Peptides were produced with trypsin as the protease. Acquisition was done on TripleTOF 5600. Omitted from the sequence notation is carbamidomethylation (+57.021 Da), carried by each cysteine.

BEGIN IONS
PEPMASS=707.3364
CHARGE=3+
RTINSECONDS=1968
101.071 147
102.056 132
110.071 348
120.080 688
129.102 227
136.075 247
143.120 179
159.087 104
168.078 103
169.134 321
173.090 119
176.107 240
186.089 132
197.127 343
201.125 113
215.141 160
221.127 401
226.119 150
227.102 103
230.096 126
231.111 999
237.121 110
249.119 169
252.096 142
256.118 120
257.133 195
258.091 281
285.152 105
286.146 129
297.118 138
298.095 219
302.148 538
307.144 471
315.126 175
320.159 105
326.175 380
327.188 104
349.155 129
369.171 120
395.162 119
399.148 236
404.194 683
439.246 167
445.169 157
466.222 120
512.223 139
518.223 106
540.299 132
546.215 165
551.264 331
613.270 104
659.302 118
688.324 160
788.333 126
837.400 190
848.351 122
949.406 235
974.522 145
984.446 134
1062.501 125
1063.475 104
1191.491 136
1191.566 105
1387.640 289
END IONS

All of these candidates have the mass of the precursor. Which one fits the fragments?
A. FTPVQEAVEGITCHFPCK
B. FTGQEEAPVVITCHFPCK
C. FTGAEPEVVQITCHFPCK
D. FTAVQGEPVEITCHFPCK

FTAVQGEPVEITCHFPCK (D). Matched b and y ion counts: 8 for A, 8 for B, 8 for C and 10 for D.

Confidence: 0.99
Interpreted peaks: 101.071 = imm. Q, 102.056 = imm. E, 110.071 = imm. H, 120.080 = imm. F, 129.102 = y1-H2O, 169.134 = internal PV-CO, 173.090 = internal TA, 186.089 = internal QG, 197.127 = internal PV, 221.127 = a2, 227.102 = internal EP, 230.096 = internal PC-CO, 231.111 = b2-H2O, 249.119 = b2, 258.091 = internal PC, 298.095 = internal CH, 302.148 = b3-H2O, 307.144 = y2, 320.159 = b3, 404.194 = y3, 540.299 = internal PVEIT, 546.215 = internal TCHF, 551.264 = y4, 688.324 = y5, 848.351 = y6, 949.406 = y7, 1062.501 = y8, 1387.640 = y11